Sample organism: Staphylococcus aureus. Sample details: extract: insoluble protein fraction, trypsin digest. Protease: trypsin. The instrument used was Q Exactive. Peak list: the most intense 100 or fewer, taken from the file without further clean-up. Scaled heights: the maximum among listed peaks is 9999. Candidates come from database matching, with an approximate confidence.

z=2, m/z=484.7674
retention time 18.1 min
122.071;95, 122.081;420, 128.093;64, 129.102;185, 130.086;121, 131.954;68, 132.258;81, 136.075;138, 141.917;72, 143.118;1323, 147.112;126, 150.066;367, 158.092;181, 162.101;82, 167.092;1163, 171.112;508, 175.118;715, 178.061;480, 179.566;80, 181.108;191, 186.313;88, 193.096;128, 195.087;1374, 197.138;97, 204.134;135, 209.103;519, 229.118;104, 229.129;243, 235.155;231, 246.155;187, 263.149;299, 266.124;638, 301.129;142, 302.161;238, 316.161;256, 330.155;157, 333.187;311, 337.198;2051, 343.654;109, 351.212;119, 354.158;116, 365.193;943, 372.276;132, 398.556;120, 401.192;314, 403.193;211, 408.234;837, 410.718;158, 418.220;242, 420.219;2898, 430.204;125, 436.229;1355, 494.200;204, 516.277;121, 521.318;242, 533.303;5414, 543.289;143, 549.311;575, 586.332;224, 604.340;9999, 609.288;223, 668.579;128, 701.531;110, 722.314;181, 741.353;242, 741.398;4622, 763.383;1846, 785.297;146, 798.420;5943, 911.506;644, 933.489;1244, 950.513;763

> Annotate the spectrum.
175.118: y1
246.155: y2
333.187: y3
420.219: y4
533.303: y5
604.340: y6
741.398: y7
798.420: y8
911.506: y9
171.112: b2
365.193: b4
436.229: b5
549.311: b6
158.092: y1-NH3
229.129: y2-NH3
316.161: y3-NH3
403.193: y4-NH3
516.277: y5-NH3
586.332: y6-H2O
418.220: b5-H2O
143.118: a2
337.198: a4
408.234: a5
521.318: a6
167.092: int(GH-CO)
181.108: int(HA-CO)
195.087: int(GH)
209.103: int(HA)
266.124: int(GHA)

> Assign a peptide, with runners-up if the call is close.
GLGHAISSAR, probability 99%

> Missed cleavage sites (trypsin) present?
Zero.